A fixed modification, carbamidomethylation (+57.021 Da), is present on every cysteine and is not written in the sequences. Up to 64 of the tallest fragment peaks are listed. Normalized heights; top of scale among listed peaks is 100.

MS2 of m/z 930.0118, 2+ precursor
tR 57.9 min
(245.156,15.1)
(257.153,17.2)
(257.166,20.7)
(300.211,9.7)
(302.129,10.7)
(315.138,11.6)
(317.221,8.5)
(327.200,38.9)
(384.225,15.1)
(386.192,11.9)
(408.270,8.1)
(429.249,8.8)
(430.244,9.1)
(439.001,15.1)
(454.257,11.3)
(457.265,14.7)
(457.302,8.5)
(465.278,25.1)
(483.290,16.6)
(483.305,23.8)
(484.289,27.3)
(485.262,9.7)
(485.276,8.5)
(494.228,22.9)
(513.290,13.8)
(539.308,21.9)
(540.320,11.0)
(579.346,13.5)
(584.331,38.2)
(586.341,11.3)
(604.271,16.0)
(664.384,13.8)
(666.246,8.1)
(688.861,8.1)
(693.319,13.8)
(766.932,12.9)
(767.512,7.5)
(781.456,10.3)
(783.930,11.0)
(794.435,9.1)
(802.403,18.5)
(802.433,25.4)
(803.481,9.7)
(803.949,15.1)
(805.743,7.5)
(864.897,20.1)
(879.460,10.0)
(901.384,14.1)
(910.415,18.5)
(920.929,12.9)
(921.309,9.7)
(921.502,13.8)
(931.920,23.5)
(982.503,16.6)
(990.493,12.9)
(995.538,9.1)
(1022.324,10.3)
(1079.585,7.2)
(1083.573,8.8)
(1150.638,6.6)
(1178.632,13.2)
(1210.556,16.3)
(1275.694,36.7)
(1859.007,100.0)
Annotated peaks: 579.346 y(5) | 1079.585 y(10) | 1178.632 y(11) | 1275.694 y(12) | 688.861 y(13)^2 | 766.932 y(15)^2 | 802.433 y(16)^2 | 327.200 b(4) | 384.225 b(5) | 483.290 b(6) | 584.331 b(7) | 995.538 b(11) | 465.278 b(6)-H2O | 921.502 precursor-NH3^2 | 1859.007 precursor
Suggested sequence: GVVAGVTPVTNPTSTAIFK (prob. 99%)
Theoretical neutral mass: 1858.0200 Da
Explained intensity: 36%
Bond coverage: 9 of 18
Peptide ends: one end was not made by the enzyme
Order taken from the database: G1-V3, T10-N11, P12-S14, T15-K19

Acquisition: Cleaved with trypsin.